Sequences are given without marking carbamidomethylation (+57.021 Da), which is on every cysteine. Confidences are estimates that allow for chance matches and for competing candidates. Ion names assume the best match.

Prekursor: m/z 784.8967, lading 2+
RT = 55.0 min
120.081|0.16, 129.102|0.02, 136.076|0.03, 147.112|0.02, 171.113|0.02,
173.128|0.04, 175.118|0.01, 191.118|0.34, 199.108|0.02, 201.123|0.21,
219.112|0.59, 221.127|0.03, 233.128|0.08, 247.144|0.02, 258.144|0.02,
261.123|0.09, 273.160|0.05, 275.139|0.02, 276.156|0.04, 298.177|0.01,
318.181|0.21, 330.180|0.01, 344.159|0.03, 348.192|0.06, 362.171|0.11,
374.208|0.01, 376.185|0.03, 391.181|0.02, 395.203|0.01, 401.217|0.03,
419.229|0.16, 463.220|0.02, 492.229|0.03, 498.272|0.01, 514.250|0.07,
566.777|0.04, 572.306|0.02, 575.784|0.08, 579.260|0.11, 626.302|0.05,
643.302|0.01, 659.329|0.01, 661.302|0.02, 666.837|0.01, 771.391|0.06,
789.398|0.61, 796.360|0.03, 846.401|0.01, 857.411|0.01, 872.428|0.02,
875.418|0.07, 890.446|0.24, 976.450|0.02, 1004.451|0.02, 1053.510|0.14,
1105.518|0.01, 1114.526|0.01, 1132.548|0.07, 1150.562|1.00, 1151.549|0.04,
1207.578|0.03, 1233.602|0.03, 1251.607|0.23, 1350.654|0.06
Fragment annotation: y10 (1150.562), y7 (789.398), b2 (219.112), a2 (191.118), y8 (890.446), y11 (1251.607), b3 (318.181), internal VT (201.123), b4 (419.229), imm F (120.081), y9 (1053.510), internal TPY (362.171), y5 (579.260), internal PY (261.123), y10^2+ (575.784), internal PY-CO (233.128), internal PLSTD (514.250), y10-H2O (1132.548), internal FVT (348.192), y7-H2O (771.391), y11^2+ (626.302), y2 (276.156), internal VT-CO (173.128), y10-H2O^2+ (566.777), imm Y (136.076), y11-H2O (1233.602), b4-H2O (401.217), y4 (492.229), internal TPY-H2O (344.159), internal TPYT (463.220), internal PYTPL (572.306), internal TP-CO (171.113), y1 (147.112), internal TP (199.108), internal FV (247.144), y1-H2O (129.102), y8-H2O (872.428), y2-H2O (258.144), y3 (391.181), internal FVT-H2O (330.180), y7^2+ (395.203), y12-H2O^2+ (666.837), b5-H2O (498.272), internal VTP (298.177)
Plausible peptides:
- AFVTPYTPLSTDEK: confident, 99%
Monoisotopic mass: 1567.7770 Da; Precursor mass error: +1.2 ppm; Matched intensity: 91%; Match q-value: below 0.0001; Source protein: Curved DNA-binding protein (SMACR_01860, A0A8S8ZYR5); Cleavage: one end was not made by the enzyme; Residues the ladder does not order: A1-F2, P8-L9

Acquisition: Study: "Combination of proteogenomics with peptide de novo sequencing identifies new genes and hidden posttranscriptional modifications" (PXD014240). Species of origin: Sordaria macrospora. The sample: strain: R19027 (wild type); genotype: wild type; genome: PRJNA391581; material: mycelium; time: 7 days; medium: BMM liquid medium; method: trypsin digestion, pH 8. The sample was digested using trypsin.